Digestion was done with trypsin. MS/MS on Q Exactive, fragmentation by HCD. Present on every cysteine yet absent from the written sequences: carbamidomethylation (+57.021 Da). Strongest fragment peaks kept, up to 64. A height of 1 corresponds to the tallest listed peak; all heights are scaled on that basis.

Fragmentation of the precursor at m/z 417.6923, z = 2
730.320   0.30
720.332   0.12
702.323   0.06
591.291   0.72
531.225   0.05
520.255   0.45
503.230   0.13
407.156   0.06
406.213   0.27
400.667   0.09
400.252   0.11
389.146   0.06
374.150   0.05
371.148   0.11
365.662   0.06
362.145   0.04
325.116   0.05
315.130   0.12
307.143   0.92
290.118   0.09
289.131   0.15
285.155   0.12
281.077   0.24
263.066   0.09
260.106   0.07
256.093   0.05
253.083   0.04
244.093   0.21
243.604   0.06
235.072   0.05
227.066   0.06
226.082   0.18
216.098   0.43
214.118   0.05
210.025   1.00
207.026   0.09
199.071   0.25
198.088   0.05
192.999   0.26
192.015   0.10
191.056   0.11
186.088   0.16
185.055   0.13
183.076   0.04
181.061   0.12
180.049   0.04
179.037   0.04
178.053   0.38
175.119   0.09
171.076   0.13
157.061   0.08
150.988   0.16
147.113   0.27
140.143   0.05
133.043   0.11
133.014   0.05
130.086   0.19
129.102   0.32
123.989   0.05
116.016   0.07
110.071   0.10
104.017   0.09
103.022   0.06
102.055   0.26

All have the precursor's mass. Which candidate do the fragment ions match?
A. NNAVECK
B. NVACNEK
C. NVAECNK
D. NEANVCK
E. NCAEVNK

NEANVCK, choice D.

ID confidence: 99%
Matched peaks:
- y2, 307.143
- y5, 591.291
- y4, 520.255
- a2, 216.098
- y1-H2O, 129.102
- y1, 147.113
- y3, 406.213
- E immonium, 102.055
- b2, 244.093
- y1-NH3, 130.086
- b2-H2O, 226.082
- y2-H2O, 289.131
- y4-NH3, 503.230
- y6, 720.332
- internal ANV, 285.155
- b3, 315.130
- C(cam) immonium, 133.043
- y2-NH3, 290.118
- b2-NH3, 227.066
- y6-H2O, 702.323
- internal NVC, 374.150